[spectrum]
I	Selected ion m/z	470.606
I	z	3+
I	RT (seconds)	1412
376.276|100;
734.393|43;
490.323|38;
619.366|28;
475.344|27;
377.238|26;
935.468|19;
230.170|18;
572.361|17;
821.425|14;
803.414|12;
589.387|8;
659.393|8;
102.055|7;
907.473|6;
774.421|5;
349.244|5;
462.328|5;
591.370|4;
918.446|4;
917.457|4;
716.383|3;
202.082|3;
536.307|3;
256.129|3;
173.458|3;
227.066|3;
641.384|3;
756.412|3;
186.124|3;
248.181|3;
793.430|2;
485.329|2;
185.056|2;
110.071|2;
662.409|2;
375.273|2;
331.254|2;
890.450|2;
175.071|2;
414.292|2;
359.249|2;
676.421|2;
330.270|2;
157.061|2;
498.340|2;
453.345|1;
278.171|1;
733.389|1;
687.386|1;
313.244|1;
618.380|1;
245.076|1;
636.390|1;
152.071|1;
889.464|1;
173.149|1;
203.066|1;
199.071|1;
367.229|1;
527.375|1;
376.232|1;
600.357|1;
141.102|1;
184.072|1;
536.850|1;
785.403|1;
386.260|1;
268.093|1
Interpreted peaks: 102.055 = immonium E | 175.071 = internal DS-CO | 184.072 = internal SN-H2O | 185.056 = internal DS-H2O | 202.082 = internal SN | 203.066 = internal DS | 227.066 = internal ED-H2O | 230.170 = intact tag | 245.076 = internal ED | 349.244 = a1 | 359.249 = y1-NH3 | 376.276 = y1 | 377.238 = b1 | 462.328 = a2 | 475.344 = y2 | 490.323 = b2 | 572.361 = y3-NH3 | 589.387 = y3 | 591.370 = a3 | 619.366 = b3 | 659.393 = y4-NH3 | 676.421 = y4 | 716.383 = b4-H2O | 734.393 = b4 | 774.421 = y5-NH3 | 793.430 = a5 | 803.414 = b5-H2O | 821.425 = b5 | 907.473 = a6 | 917.457 = b6-H2O | 918.446 = b6-NH3 | 935.468 = b6
Putative peptide: (tmt)-FLEDSNVK(tmt) [0.99]
Modifications: a TMT 6/10/11-plex tag on the N-terminus and a TMT 6/10/11-plex tag on K8
Monoisotopic mass: 1408.7968 Da
Matched intensity: 87%

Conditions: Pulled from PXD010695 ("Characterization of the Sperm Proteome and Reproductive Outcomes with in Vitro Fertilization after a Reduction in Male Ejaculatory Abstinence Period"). Taxon: Homo sapiens. Sample conditions: material: sperm from semen; clinical group: normal. Protease for the digest: trypsin. The spectra come from Orbitrap Fusion, and fragmentation was by HCD.